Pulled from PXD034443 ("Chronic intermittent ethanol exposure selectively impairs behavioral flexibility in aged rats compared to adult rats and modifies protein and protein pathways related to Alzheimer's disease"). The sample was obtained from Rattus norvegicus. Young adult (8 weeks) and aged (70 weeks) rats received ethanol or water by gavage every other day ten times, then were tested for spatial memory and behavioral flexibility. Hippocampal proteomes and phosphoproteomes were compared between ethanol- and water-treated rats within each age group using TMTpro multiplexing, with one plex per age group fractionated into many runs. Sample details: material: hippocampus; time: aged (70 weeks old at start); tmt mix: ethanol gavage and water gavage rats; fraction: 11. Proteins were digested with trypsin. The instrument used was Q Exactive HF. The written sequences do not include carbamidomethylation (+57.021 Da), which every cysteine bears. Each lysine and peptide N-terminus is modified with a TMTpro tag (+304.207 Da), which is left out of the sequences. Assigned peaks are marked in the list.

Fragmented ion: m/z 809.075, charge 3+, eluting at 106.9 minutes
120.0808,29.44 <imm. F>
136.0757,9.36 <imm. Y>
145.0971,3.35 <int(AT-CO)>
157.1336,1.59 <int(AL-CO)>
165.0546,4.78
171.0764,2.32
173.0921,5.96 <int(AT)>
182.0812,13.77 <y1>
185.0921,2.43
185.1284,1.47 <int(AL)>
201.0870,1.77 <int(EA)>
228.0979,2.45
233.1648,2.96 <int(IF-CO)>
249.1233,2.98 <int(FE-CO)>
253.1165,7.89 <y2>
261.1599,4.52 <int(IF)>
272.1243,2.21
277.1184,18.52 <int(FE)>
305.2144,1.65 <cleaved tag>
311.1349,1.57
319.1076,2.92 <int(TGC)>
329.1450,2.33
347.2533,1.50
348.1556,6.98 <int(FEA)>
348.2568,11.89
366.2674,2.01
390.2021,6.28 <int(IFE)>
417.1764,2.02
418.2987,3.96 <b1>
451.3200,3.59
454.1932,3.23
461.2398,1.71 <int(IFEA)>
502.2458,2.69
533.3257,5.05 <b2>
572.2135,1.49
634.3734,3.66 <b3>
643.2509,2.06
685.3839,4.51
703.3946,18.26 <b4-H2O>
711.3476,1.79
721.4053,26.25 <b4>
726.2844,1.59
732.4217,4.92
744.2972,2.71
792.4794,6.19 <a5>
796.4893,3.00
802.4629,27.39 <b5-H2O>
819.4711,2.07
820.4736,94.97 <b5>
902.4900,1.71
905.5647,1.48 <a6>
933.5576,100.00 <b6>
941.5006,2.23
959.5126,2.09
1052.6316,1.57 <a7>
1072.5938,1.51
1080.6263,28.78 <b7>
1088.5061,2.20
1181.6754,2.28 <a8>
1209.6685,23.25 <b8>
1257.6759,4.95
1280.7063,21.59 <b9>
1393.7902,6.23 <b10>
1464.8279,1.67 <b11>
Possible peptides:
* LDTSVIFEALATGCTSTTAY, 99%
Modifications: only the fixed ones
Molecular formula: C100[13C]7H170N22[15N]2O37S
Calculated mass: 2424.2055 Da
Bond coverage: 13 of 19
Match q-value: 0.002
Measured neutral mass: 2424.203 Da
Specificity: one end was not made by the enzyme